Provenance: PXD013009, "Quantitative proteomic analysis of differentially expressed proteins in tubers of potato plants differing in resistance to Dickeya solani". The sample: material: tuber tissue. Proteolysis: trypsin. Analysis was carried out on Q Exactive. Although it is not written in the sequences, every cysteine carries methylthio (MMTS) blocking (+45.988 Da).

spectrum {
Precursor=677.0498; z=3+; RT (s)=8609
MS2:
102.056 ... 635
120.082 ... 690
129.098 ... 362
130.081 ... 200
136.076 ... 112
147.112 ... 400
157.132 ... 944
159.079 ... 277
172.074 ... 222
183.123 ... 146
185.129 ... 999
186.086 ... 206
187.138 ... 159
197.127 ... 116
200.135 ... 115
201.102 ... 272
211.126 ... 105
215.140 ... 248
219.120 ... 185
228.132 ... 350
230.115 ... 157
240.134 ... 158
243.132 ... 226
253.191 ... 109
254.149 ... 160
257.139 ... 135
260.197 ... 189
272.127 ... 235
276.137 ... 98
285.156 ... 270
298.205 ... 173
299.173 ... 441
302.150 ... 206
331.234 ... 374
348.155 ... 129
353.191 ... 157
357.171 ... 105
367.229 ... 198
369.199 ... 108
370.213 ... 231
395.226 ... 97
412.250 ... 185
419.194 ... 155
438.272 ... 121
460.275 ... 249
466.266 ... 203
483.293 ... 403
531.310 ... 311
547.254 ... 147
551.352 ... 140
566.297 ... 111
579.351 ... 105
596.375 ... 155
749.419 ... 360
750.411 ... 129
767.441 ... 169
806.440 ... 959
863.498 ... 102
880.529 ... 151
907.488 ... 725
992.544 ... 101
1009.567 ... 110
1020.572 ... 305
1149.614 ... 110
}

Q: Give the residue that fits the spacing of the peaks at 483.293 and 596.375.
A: Gap: 113.082 | Match: leucine or isoleucine (L/I) | Residue mass: 113.084

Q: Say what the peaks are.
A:
102.056	immonium E
120.082	immonium F
147.112	y1
157.132	a2
185.129	b2
186.086	internal-NA
197.127	internal-LT-H2O
215.140	internal-LT
228.132	internal-LN
230.115	internal-TGA
243.132	internal-LE
260.197	y2
276.137	internal-GAF
285.156	internal-IGN
299.173	internal-LNA
331.234	y3
348.155	internal-FAE
395.226	b4-NH3
412.250	b4
419.194	internal-AFAE
460.275	y4
466.266	b5-NH3
483.293	b5
531.310	y5
579.351	b6-NH3
596.375	b6
749.419	y7
750.411	b8-NH3
767.441	b8
806.440	y8
863.498	b9-NH3
880.529	b9
907.488	y9
992.544	b10-NH3
1009.567	b10
1020.572	y10
1149.614	y11

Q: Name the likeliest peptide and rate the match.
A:
1. ALLNAIGNLELTGAFAEALK: 99%